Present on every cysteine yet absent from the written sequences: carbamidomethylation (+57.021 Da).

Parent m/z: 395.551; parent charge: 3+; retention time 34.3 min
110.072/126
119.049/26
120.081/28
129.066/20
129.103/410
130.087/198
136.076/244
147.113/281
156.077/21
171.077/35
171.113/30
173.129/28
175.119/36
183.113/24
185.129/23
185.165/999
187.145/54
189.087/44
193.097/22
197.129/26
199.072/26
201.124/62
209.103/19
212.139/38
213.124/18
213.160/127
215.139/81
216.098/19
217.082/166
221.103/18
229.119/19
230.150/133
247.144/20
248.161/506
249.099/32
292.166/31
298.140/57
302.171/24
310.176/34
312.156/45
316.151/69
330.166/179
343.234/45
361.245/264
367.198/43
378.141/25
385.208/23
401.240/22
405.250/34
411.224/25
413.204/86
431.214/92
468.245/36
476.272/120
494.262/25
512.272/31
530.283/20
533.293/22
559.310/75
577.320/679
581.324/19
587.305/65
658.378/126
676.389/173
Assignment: YKLPTNTGYK 0.90
Modifications: none
Formula: C55H85N13O16
Intensity explained: 20%
Source protein: Ciliary microtubule associated protein 1B (Cimap1b, Q5M8M2)
Location: 30-39
Organism: Mus musculus
Stretches of unproven order: Y1-K2, P4-N6
Peak labels: 147.11 [y1+], 310.18 [y2+], 367.20 [y3+], 468.25 [y4+], 292.17 [b2+], 405.25 [b3+], 129.10 [y1-H2O+], 130.09 [y1-NH3+], 136.08 [imm. Y]

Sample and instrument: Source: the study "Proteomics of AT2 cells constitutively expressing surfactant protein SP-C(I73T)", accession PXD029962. The sample comes from Mus musculus. Experimental condition: strain: C57BL/6J; material: isolated lung alveolar type 2 cells; genotype: Sftpc I73T knock-in (I73T/CreERT). Proteins were proteolysed with trypsin. Fragmentation was carried out by HCD, with Q Exactive HF as the instrument.